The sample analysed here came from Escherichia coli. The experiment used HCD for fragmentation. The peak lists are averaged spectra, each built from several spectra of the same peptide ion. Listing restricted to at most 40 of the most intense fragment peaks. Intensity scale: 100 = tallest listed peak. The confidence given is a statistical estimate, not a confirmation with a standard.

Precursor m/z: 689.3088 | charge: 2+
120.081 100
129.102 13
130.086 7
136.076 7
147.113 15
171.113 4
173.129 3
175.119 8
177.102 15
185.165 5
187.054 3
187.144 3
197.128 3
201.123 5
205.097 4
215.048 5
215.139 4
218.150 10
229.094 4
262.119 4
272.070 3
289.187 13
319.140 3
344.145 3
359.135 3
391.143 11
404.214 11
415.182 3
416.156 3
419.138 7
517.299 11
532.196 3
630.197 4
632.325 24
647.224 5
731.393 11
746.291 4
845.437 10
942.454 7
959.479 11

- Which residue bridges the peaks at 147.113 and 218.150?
  Gap: 71.037 | Match: alanine (A) | Residue mass: 71.037

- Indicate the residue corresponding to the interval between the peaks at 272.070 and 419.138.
  The residue matching the gap of 147.068 is phenylalanine (F), residue mass 147.068.

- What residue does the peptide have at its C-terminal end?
  The residue is lysine (K).

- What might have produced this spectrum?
  C(pyrocam)AGFNNVDLDAAK
Confidence: 99%

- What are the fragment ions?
  Imm-F (120.081), y1-H2O (129.102), y1-NH3 (130.086), y1 (147.113), internal-GF-CO (177.102), a2 (187.054), y2-NH3 (201.123), internal-GF (205.097), b2 (215.048), y2 (218.150), internal-NN (229.094), internal-FN (262.119), b3 (272.070), y3 (289.187), internal-GFN (319.140), internal-DLD (344.145), a4 (391.143), y4 (404.214), internal-DLDA (415.182), b4 (419.138), y5 (517.299), b6-NH3 (630.197), y6 (632.325), b6 (647.224), y7 (731.393), b7 (746.291), y8 (845.437), y9-NH3 (942.454), y9 (959.479)

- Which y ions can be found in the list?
  y1, y2, y3, y4, y5, y6, y7, y8 and y9.

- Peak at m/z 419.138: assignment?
  That peak, m/z 419.138, is b4: the first 4 residues (CAGF), charge 1+.